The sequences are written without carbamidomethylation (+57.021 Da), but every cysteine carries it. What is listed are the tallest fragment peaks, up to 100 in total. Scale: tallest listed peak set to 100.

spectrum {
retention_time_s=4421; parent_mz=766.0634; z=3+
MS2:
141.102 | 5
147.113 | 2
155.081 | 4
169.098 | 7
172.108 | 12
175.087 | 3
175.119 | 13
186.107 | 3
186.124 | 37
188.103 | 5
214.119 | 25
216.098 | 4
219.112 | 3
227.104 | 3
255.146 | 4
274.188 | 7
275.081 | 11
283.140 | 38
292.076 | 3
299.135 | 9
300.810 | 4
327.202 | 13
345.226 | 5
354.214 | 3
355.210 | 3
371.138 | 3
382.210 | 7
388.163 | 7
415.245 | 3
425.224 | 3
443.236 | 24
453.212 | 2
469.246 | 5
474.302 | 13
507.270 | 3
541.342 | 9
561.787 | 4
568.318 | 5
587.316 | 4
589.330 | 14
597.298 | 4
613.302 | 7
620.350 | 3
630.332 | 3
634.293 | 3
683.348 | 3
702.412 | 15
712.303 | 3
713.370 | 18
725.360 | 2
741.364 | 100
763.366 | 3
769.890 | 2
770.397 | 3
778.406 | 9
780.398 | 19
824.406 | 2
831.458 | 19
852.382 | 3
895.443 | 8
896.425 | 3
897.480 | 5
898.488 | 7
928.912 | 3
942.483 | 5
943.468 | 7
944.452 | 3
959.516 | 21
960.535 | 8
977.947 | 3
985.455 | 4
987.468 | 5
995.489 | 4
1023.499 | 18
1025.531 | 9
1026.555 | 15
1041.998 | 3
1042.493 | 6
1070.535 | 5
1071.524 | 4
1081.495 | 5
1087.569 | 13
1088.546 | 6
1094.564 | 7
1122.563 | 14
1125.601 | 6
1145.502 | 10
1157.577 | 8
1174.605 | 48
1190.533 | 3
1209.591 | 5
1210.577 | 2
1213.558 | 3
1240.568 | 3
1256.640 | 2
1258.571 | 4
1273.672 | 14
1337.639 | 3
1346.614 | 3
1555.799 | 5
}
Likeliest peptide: RGAGTP(+15.99)GQPGQVSQQELDTVVR (prob. 0.75); none of these (prob. 0.25)
Observed mass: 2295.168 Da
Marked peaks:
y1 175.119
y2 274.188
y4 474.302
y5 589.330
y6 702.412
y7 831.458
y8 959.516
y9 1087.569
y10 1174.605
y11 1273.672
y14 1555.799
y14++ 778.406
y21++ 1070.535
b5 443.236
b7 613.302
b8 741.364
b10 895.443
b11 1023.499
b12 1122.563
b12++ 561.787
b13 1209.591
b14 1337.639
y8-NH3 942.483
y10-NH3 1157.577
y11-NH3 1256.640
y14-NH3++ 769.890
b5-H2O 425.224
a8 713.370
a12 1094.564
int. PG 155.081
int. SQ-CO 188.103
int. SQ 216.098
int. GQP 283.140
int. P(+15.99)GQ 299.135
int. PGQV 382.210
int. P(+15.99)GQPG 453.212
int. PGQVSQ 597.298
y14-NH3++ isotope 770.397

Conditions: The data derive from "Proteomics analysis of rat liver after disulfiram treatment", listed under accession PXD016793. Organism: Rattus norvegicus. Protease: trypsin. How were the spectra acquired? On Q Exactive, using HCD.